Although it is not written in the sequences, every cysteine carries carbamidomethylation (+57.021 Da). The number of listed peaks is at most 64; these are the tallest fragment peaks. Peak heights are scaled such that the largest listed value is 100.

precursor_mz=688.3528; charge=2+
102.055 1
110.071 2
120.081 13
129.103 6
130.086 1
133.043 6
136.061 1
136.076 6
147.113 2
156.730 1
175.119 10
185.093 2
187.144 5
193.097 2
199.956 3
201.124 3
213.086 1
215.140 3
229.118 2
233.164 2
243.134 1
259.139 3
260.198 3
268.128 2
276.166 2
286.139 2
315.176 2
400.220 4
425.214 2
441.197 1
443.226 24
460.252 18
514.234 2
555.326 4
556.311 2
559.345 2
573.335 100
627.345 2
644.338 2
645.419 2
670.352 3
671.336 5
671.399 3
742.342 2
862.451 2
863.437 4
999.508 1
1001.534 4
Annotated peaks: y1 at 147.113; y2 at 260.198; y5 at 559.345; y9 at 1001.534; b2 at 215.140; y1-H2O at 129.103; y1-NH3 at 130.086; a2 at 187.144; immonium C(cam) at 133.043
First choice: TLCPDMVAIDIK
Assignment confidence: 0.90
Modifications: only the fixed ones; Precursor mass error: +1.7 ppm; Matched intensity: 12%; Cleavages seen: 5 of 11; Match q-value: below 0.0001; Protein match: Anaerobic ribonucleoside-triphosphate reductase activating protein (FUT82_10430, A0A0B7GZ09); Location: 122-133; Measured neutral mass: 1374.691 Da

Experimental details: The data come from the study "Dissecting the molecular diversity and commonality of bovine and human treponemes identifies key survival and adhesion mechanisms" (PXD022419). Sample details: organism: Treponema phagedenis; material: cell pellet. Digestion of the proteins employed trypsin. Source instrument: Q Exactive.